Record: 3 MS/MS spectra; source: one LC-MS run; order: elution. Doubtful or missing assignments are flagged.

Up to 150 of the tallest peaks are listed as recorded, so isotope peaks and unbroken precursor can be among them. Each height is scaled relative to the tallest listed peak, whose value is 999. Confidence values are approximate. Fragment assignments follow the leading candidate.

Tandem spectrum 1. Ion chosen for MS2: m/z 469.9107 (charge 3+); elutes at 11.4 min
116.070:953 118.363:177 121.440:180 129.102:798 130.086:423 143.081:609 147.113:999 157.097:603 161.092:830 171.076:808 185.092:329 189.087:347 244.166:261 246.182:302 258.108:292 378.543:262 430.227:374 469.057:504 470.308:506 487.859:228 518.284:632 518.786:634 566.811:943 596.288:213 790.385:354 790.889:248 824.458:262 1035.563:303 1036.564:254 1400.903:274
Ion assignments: [(147.113, "y_1+ +K"), (246.182, "y_2+ +V"), (824.458, "y_7+"), (1035.563, "y_9+ +PN"), (518.284, "y_9++"), (566.811, "y_10++ +P"), (189.087, "b_2+ +ST"), (129.102, "y_1-H2O+"), (130.086, "y_1-NH3+"), (171.076, "b_2-H2O+"), (258.108, "b_3-H2O+"), (161.092, "a_2+"), (157.097, "internal-SP-CO"), (185.092, "internal-SP"), (518.786, "y_9++ isotope"), (1036.564, "y_9+ isotope")]
Proposed peptides: {"STSPPNH[Carbamidomethyl]AEAIVK": "50%", "STSPPNHAE[Carbamidomethyl]AIVK": "20%", "something else": "30%"}
The site of the modification is ambiguous.

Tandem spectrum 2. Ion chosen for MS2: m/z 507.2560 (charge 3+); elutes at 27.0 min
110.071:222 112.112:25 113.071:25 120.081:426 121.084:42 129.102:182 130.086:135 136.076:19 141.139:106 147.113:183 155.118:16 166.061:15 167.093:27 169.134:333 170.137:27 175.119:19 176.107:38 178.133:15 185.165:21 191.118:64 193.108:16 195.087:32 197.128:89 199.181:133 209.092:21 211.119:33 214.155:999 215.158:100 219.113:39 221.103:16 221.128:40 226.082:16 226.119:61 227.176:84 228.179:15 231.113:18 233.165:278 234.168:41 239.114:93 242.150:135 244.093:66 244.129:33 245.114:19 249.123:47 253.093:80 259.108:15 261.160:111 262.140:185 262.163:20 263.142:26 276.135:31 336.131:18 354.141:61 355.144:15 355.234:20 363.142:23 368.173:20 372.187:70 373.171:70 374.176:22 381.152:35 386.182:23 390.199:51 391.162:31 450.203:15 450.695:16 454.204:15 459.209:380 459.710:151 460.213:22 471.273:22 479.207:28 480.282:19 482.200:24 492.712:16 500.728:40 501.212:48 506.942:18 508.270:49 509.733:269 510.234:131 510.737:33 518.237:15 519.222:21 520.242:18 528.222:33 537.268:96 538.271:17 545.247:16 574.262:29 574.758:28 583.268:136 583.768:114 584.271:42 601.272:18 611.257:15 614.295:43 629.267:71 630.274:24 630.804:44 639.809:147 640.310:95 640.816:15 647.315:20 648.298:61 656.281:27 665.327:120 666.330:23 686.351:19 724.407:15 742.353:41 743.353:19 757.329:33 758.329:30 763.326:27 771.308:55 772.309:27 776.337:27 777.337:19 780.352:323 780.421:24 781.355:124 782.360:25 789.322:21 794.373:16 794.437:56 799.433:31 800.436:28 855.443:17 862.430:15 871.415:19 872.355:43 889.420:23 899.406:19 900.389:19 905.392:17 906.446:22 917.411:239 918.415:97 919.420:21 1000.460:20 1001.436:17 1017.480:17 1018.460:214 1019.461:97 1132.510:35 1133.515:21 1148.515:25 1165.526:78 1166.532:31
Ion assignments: [(147.113, "y_1+ +K"), (262.140, "y_2+ +D"), (390.199, "y_3+ +Q"), (537.268, "y_4+ +F"), (665.327, "y_5+ +Q"), (780.352, "y_6+ +D"), (917.411, "y_7+ +H"), (459.209, "y_7++"), (1018.460, "y_8+ +T"), (509.733, "y_8++"), (1165.526, "y_9+ +F"), (583.268, "y_9++"), (639.809, "y_10++ +L"), (242.150, "b_2+ +[Carbamidomethyl]-AL"), (355.234, "b_3+ +L"), (855.443, "b_7+"), (129.102, "y_1-H2O+"), (130.086, "y_1-NH3+"), (244.129, "y_2-H2O+"), (245.114, "y_2-NH3+"), (372.187, "y_3-H2O+"), (373.171, "y_3-NH3+"), (520.242, "y_4-NH3+"), (647.315, "y_5-H2O+"), (648.298, "y_5-NH3+"), (763.326, "y_6-NH3+"), (899.406, "y_7-H2O+"), (900.389, "y_7-NH3+"), (450.203, "y_7-H2O++"), (450.695, "y_7-NH3++"), (1001.436, "y_8-NH3+"), (500.728, "y_8-H2O++"), (574.262, "y_9-H2O++"), (630.804, "y_10-H2O++"), (214.155, "a_2+"), (199.181, "internal-LL-CO"), (211.119, "internal-TH-CO"), (221.103, "internal-TH-H2O"), (221.128, "internal-FT-CO"), (227.176, "internal-LL"), (231.113, "internal-FT-H2O"), (233.165, "internal-LF-CO"), (239.114, "internal-TH"), (244.093, "internal-DQ"), (249.123, "internal-FT"), (253.093, "internal-HD"), (261.160, "internal-LF"), (276.135, "internal-QF"), (336.131, "internal-THD-H2O"), (354.141, "internal-THD"), (368.173, "internal-FTH-H2O"), (381.152, "internal-HDQ"), (386.182, "internal-FTH"), (391.162, "internal-DQF"), (482.200, "internal-THDQ"), (501.212, "internal-FTHD"), (519.222, "internal-DQFQ"), (528.222, "internal-HDQF"), (110.071, "imm(H)"), (120.081, "imm(F)"), (121.084, "imm(F) isotope"), (215.158, "a_2+ isotope"), (228.179, "internal-LL isotope"), (234.168, "internal-LF-CO isotope"), (262.163, "internal-LF isotope"), (263.142, "y_2+ isotope"), (355.144, "internal-THD isotope"), (374.176, "y_3-NH3+ isotope"), (459.710, "y_7++ isotope"), (460.213, "y_7++ 2nd isotope"), (510.234, "y_8++ isotope"), (510.737, "y_8++ 2nd isotope"), (538.271, "y_4+ isotope"), (583.768, "y_9++ isotope"), (584.271, "y_9++ 2nd isotope"), (640.310, "y_10++ isotope"), (640.816, "y_10++ 2nd isotope"), (666.330, "y_5+ isotope"), (781.355, "y_6+ isotope"), (782.360, "y_6+ 2nd isotope"), (918.415, "y_7+ isotope"), (919.420, "y_7+ 2nd isotope"), (1019.461, "y_8+ isotope"), (1166.532, "y_9+ isotope")]
Proposed peptides: {"[Carbamidomethyl]-ALLFTHDQFQDK": "70%", "something else": "30%"}

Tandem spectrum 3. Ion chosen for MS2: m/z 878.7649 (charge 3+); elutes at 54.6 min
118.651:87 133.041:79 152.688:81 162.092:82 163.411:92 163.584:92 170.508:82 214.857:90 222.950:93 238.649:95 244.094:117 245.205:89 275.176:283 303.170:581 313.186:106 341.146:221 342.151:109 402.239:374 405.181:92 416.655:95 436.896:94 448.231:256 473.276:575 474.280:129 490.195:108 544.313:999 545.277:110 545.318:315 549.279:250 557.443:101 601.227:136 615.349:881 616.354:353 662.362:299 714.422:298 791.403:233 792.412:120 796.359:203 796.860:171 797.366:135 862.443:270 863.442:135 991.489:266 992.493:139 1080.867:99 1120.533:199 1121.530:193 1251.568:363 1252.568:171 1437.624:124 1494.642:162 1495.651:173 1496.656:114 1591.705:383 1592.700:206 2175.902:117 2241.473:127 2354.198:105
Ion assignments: [(448.231, "y_3+ +SWR"), (549.279, "y_4+ +T"), (662.362, "y_5+ +L"), (791.403, "y_6+ +E"), (862.443, "y_7+ +A"), (991.489, "y_8+ +E"), (1120.533, "y_9+ +E"), (1251.568, "y_10+ +M"), (1437.624, "y_12+ +GE"), (1494.642, "y_13+ +G"), (1591.705, "y_14+ +P"), (796.359, "y_14++"), (303.170, "b_2+ +[Delta:H(2)C(2)]-LY"), (402.239, "b_3+ +V"), (473.276, "b_4+ +A"), (544.313, "b_5+ +A"), (615.349, "b_6+ +A"), (714.422, "b_7+ +V"), (275.176, "a_2+"), (244.094, "internal-GGE"), (313.186, "internal-VAAA"), (341.146, "internal-PGGE"), (601.227, "internal-PGGEME"), (342.151, "internal-PGGE isotope"), (474.280, "b_4+ isotope"), (545.318, "b_5+ isotope"), (616.354, "b_6+ isotope"), (792.412, "y_6+ isotope"), (796.860, "y_14++ isotope"), (797.366, "y_14++ 2nd isotope"), (863.442, "y_7+ isotope"), (992.493, "y_8+ isotope"), (1121.530, "y_9+ isotope"), (1252.568, "y_10+ isotope"), (1495.651, "y_13+ isotope"), (1496.656, "y_13+ 2nd isotope"), (1592.700, "y_14+ isotope")]
Proposed peptides: {"[Delta:H(2)C(2)]-LYVAAAVIESPGGEMEEAELTSWR": "90%"}
Mods: an acetaldehyde adduct on the N-terminus | Matched intensity: 83%

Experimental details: Protein cleavage by trypsin. For these measurements the instrument was Q Exactive.